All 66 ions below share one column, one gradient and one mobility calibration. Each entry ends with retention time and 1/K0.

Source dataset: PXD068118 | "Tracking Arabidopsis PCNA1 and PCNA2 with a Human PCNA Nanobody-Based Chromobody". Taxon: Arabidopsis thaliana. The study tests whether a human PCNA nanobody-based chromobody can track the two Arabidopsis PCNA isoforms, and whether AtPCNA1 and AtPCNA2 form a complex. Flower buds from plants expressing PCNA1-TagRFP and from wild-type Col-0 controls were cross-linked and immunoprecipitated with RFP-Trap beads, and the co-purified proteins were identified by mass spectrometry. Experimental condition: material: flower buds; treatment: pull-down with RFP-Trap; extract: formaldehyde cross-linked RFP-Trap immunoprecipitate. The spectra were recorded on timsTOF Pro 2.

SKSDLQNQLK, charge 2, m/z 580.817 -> 1/K0 0.904, RT 14.7 min
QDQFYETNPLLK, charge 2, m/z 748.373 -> 1/K0 1.031, RT 48.0 min
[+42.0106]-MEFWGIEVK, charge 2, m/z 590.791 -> 1/K0 0.917, RT 77.3 min
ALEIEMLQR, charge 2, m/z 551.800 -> 1/K0 0.879, RT 48.9 min
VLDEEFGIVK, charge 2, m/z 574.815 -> 1/K0 0.892, RT 46.4 min
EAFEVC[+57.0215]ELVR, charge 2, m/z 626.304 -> 1/K0 0.912, RT 52.7 min
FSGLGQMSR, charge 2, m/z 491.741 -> 1/K0 0.825, RT 25.7 min
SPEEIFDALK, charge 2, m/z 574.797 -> 1/K0 0.885, RT 57.8 min
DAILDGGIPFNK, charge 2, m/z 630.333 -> 1/K0 0.936, RT 54.8 min
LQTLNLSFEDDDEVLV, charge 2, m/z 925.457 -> 1/K0 1.141, RT 75.6 min
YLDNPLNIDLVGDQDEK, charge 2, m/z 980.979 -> 1/K0 1.176, RT 66.2 min
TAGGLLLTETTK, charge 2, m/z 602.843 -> 1/K0 0.916, RT 37.4 min
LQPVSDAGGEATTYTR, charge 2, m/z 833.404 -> 1/K0 1.053, RT 22.4 min
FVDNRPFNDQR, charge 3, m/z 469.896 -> 1/K0 0.755, RT 17.7 min
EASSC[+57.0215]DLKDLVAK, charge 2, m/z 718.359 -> 1/K0 1.025, RT 28.6 min
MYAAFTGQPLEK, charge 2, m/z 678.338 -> 1/K0 0.964, RT 40.0 min
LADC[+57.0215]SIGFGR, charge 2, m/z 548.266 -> 1/K0 0.864, RT 30.2 min
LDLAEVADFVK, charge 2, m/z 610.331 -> 1/K0 0.932, RT 71.1 min
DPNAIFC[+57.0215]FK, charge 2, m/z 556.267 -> 1/K0 0.858, RT 53.4 min
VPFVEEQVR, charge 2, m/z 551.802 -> 1/K0 0.874, RT 32.2 min
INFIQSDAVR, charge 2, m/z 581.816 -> 1/K0 0.889, RT 36.8 min
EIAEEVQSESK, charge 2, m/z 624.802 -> 1/K0 0.906, RT 15.0 min
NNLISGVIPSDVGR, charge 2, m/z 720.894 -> 1/K0 0.990, RT 54.0 min
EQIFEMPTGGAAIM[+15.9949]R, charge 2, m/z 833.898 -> 1/K0 1.055, RT 51.7 min
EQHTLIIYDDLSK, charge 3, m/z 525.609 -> 1/K0 0.797, RT 45.1 min
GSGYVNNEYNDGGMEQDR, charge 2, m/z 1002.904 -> 1/K0 1.121, RT 17.5 min
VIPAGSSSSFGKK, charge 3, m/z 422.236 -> 1/K0 0.790, RT 15.0 min
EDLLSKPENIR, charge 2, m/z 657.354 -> 1/K0 0.954, RT 25.7 min
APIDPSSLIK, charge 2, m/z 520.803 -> 1/K0 0.861, RT 46.9 min
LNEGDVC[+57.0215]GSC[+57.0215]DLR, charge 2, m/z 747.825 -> 1/K0 0.984, RT 19.5 min
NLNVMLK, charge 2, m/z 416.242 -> 1/K0 0.782, RT 33.7 min
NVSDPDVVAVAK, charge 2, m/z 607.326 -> 1/K0 0.906, RT 25.7 min
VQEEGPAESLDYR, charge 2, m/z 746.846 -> 1/K0 0.996, RT 24.6 min
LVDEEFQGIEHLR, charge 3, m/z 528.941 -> 1/K0 0.836, RT 46.0 min
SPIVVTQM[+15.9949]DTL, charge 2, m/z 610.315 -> 1/K0 0.903, RT 44.3 min
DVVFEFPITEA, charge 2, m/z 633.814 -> 1/K0 0.914, RT 76.1 min
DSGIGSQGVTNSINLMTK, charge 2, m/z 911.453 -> 1/K0 1.124, RT 49.9 min
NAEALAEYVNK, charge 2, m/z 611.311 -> 1/K0 0.911, RT 29.7 min
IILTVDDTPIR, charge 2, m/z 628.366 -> 1/K0 0.922, RT 51.5 min
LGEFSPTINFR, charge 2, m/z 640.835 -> 1/K0 0.938, RT 54.9 min
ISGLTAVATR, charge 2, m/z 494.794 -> 1/K0 0.851, RT 26.6 min
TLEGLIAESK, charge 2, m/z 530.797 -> 1/K0 0.855, RT 38.8 min
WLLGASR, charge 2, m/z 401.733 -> 1/K0 0.781, RT 38.7 min
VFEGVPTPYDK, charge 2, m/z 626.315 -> 1/K0 0.912, RT 37.4 min
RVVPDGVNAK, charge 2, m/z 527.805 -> 1/K0 0.865, RT 14.0 min
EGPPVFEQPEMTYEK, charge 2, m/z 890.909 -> 1/K0 1.089, RT 44.5 min
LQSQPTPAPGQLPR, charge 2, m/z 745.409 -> 1/K0 0.981, RT 24.6 min
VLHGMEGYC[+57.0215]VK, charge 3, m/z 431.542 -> 1/K0 0.776, RT 21.6 min
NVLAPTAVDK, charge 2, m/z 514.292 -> 1/K0 0.842, RT 23.0 min
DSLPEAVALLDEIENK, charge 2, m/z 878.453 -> 1/K0 1.117, RT 76.5 min
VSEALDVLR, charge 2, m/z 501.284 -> 1/K0 0.836, RT 39.2 min
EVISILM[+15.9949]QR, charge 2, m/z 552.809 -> 1/K0 0.869, RT 43.4 min
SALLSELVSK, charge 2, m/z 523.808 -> 1/K0 0.863, RT 52.0 min
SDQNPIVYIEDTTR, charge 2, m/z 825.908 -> 1/K0 1.060, RT 57.7 min
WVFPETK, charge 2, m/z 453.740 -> 1/K0 0.804, RT 41.4 min
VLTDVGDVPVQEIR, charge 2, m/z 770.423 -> 1/K0 1.028, RT 48.0 min
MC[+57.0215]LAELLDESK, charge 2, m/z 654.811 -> 1/K0 0.938, RT 63.2 min
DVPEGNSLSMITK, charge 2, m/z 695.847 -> 1/K0 0.966, RT 39.8 min
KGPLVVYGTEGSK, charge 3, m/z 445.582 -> 1/K0 0.754, RT 21.3 min
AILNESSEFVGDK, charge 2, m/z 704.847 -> 1/K0 0.990, RT 36.6 min
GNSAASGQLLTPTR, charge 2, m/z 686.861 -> 1/K0 0.960, RT 23.1 min
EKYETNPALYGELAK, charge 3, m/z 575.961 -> 1/K0 0.845, RT 33.8 min
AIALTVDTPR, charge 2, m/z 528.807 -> 1/K0 0.882, RT 35.7 min
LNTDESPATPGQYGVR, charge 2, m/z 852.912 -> 1/K0 1.044, RT 23.6 min
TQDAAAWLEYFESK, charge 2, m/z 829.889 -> 1/K0 1.053, RT 71.5 min
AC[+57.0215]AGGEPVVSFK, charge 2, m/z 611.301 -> 1/K0 0.919, RT 29.2 min